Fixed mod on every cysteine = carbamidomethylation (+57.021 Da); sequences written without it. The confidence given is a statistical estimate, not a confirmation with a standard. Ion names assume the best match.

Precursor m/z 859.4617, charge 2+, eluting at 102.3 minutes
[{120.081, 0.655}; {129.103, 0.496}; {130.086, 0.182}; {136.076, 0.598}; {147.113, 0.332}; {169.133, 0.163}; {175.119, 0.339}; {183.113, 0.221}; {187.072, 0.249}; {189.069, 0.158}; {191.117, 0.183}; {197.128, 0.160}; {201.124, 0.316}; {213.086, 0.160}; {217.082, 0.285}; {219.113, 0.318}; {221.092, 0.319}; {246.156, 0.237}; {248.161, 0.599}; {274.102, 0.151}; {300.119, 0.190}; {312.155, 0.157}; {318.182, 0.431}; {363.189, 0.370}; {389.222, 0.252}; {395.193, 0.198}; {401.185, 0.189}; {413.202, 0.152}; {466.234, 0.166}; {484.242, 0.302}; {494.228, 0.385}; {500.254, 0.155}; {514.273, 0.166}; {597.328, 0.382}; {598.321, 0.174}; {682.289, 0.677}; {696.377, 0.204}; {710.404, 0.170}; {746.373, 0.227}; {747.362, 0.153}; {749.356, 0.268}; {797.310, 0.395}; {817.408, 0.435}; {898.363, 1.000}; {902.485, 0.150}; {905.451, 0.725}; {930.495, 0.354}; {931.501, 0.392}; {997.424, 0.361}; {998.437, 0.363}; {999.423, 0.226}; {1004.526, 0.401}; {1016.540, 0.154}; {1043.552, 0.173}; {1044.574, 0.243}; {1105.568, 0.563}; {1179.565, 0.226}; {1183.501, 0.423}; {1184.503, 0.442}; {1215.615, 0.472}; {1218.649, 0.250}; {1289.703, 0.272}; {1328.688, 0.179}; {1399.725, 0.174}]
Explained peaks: 175.119: y_1 | 246.156: y_2 | 749.356: y_7 | 905.451: y_9 | 1004.526: y_10 | 1105.568: y_11 | 1218.649: y_12 | 197.128: b_2 | 500.254: b_5 | 696.377: b_7-H2O | 169.133: a_2
Best candidate: VPTMALTVGVGTVMDAR
Confidence: highly likely
PTMs: none | Calculated monoisotopic mass: 1716.8903 Da | Precursor mass error: +10.8 ppm | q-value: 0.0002 | Observed mass: 1716.909 Da | Order not fixed by the main ion series: V1-P2, T3-A5, G9-V10, G11-D15

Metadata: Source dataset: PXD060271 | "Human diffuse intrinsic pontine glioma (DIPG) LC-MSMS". Biological source: Homo sapiens. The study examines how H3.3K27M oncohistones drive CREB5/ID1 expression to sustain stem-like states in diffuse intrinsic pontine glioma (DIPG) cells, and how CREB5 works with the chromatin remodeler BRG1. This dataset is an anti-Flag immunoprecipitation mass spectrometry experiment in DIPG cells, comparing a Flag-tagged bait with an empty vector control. Experimental condition: material: cells; extract: anti-Flag immunoprecipitation. Cleaved with trypsin. Spectra were acquired by HCD fragmentation; the instrument was Q Exactive HF.